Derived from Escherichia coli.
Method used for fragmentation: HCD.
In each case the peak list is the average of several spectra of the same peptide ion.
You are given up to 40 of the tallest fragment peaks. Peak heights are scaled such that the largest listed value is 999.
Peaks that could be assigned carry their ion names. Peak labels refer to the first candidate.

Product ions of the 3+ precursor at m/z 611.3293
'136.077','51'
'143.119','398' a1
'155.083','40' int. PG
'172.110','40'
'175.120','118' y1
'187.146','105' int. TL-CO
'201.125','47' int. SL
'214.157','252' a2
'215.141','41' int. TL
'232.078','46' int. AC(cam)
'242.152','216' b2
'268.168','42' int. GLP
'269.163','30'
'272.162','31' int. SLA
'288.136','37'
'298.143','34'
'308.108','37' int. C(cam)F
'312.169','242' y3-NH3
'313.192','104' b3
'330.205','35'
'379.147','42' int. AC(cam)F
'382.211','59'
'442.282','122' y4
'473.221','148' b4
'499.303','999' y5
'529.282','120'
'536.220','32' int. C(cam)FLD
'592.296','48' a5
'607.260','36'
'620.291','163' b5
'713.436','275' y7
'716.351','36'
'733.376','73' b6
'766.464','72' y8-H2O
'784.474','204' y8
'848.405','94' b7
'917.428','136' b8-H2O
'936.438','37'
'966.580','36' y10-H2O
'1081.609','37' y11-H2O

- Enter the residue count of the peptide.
  It contains 17 residues.

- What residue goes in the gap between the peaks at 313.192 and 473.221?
  That is a gap of 160.029, so it matches cysteine (C) with carbamidomethylation (residue mass 160.031).

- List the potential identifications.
  1. (cam)-LAAC(cam)FLDSLATLGLPGR - very high

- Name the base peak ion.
  m/z 499.303 = y5; the last 5 residues (GLPGR), charge 1+.